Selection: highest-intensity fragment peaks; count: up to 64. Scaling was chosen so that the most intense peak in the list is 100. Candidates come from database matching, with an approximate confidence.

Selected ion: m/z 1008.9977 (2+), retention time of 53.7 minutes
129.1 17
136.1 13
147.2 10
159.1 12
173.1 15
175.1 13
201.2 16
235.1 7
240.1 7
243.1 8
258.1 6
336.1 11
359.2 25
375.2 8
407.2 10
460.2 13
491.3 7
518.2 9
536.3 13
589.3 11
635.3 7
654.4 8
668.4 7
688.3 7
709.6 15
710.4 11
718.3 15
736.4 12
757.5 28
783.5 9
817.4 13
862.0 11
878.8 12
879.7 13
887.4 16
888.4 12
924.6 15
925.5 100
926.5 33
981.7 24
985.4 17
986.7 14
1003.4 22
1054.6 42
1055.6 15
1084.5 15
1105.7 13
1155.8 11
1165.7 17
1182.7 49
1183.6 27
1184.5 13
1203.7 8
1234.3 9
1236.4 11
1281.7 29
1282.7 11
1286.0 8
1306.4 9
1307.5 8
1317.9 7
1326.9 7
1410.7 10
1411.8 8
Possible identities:
- SIYGDAEVQEPAPSLTPSR (confident)
Calculated mass: 2015.9800 Da; Bond coverage: 11 of 18; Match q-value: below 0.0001; Protein: MISP family member 3 (Misp3, A0A087WQ89); Observed mass: 2015.981 Da; Order not shown by the fragments: S1-I2, Y3-D5, P11-A12, P13-L15, P17-S18
Peak assignments: immonium Y = 136.1, a2 = 173.1, y1 = 175.1, b2 = 201.2, a3 = 336.1, y3 = 359.2, y4 = 460.2, b5-H2O = 518.2, b5 = 536.3, b6-H2O = 589.3, b7-H2O = 718.3, b7 = 736.4, y7 = 757.5, b8-H2O = 817.4, y9 = 925.5, y9 M+1 = 926.5, y10 = 1054.6, y10 M+1 = 1055.6, y11-NH3 = 1165.7, y11 = 1182.7, y11 M+1 = 1183.6, y12 = 1281.7, y12 M+1 = 1282.7, y13 = 1410.7, y13 M+1 = 1411.8

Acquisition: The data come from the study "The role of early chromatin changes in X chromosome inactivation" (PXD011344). The analysed material came from Mus musculus. Experimental condition: strain: TX1072 female embryonic stem cell line or derived clone; material: embryonic stem cell nuclear extract; extract: anti-FLAG immunoprecipitation, on-bead digest. The digestion used trypsin. Run on Orbitrap Fusion, fragmented with HCD. Expect fragment mass errors of up to 0.5 m/z.